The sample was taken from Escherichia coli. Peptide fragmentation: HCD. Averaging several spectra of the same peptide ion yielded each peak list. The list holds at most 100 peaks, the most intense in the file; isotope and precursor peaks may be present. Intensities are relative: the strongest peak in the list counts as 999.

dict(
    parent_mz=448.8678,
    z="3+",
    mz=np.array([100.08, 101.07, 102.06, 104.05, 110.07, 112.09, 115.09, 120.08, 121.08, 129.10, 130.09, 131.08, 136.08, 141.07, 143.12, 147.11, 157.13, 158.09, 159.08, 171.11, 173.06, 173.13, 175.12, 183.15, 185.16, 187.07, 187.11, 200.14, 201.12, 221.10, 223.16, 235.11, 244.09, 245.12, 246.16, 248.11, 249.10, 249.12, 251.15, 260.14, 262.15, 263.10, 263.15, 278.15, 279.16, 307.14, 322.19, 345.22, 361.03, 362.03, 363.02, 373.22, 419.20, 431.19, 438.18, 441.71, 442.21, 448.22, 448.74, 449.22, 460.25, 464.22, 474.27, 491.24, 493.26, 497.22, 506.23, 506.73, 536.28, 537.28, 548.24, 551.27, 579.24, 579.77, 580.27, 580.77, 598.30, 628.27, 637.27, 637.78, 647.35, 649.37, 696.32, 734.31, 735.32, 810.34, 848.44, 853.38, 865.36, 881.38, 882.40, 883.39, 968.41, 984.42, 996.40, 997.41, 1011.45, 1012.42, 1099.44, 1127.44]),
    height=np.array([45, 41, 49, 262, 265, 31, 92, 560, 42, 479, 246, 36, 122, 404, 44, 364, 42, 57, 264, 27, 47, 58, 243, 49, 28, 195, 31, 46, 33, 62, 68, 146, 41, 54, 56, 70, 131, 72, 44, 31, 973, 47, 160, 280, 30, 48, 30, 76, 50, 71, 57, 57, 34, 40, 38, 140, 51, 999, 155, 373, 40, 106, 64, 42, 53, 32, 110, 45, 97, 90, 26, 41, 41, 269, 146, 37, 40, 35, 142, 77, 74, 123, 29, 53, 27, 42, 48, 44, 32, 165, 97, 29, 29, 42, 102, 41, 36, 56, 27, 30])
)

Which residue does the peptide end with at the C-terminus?
K, that is, lysine.

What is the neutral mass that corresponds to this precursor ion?
Subtract 1.00728 from the m/z and multiply the result by 3: 1343.582 Da.

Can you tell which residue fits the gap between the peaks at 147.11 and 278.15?
Peak-to-peak difference 131.04; matches methionine (M), residue mass 131.04.

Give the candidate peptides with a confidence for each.
#1 ADFEFRN[+0.9840]GEMK (0.99)

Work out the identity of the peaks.
immonium E (102.06), immonium M (104.05), immonium R-NH3 (112.09), immonium F (120.08), immonium F+i (121.08), y1-H2O (129.10), y1-NH3 (130.09), y1 (147.11), a2 (159.08), b2 (187.07), y2-H2O (260.14), y2 (278.15), y2+i (279.16), internal FRN[+0.9840] (419.20), y7^2 (441.71), y7^2+i (442.21), y4 (464.22), y8-H2O^2 (497.22), y8^2 (506.23), y8^2+i (506.73), internal EFRN[+0.9840] (548.24), y5 (579.24), y9^2 (579.77), y9^2+i (580.27), y9^2+2i (580.77), y10-H2O^2 (628.27), y10^2 (637.27), y10^2+i (637.78), a7 (853.38), b7 (881.38), b7+i (882.40), b7+2i (883.39), y8 (1011.45)

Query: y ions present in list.
y1, y2, y4, y5, y7, y8, y9 and y10.

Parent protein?
Protein UshA (ushA, P07024), residues 298 to 308.

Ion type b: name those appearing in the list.
b2 and b7.